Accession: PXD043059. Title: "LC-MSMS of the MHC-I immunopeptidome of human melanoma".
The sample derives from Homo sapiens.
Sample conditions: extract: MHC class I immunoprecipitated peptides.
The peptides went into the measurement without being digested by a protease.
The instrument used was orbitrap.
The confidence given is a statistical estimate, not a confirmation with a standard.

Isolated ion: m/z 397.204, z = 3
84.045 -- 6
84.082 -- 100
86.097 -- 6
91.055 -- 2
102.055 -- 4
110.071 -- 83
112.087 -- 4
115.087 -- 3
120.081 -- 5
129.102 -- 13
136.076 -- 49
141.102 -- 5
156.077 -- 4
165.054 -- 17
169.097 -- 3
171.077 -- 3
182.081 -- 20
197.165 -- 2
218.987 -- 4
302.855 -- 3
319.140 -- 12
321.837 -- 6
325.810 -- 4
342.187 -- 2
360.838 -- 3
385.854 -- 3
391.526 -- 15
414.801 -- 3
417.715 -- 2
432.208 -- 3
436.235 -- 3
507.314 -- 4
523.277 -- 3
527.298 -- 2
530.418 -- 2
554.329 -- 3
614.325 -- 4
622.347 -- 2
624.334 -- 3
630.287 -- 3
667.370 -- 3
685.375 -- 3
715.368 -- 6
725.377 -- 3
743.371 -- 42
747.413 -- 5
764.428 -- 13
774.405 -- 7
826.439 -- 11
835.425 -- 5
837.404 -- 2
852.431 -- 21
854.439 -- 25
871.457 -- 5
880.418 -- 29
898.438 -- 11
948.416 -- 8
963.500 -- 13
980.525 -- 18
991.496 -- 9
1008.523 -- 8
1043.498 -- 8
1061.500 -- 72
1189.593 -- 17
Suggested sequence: KLREQSEHY, 0.98
Formula: C51H80N16O17; Bond coverage: 4 of 8; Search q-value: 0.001; Protein match: Serine/threonine-protein kinase MRCK alpha (CDC42BPA, Q5VT25); Taxon: Homo sapiens; Precursor neutral mass: 1188.590 Da
Identified fragments: 182.08: y1 | 319.14: y2 | 948.42: y7 | 1061.50: y8 | 871.46: b7 | 436.24: b7++ | 1008.52: b8 | 1043.50: y8-H2O | 854.44: b7-NH3 | 991.50: b8-NH3 | 980.53: a8 | 391.53: p-NH3+++ | 1189.59: p | 84.05: imm. E-H2O | 84.08: imm. K-NH3 | 86.10: imm. L/I | 102.06: imm. E | 110.07: imm. H | 112.09: imm. R-NH3 | 136.08: imm. Y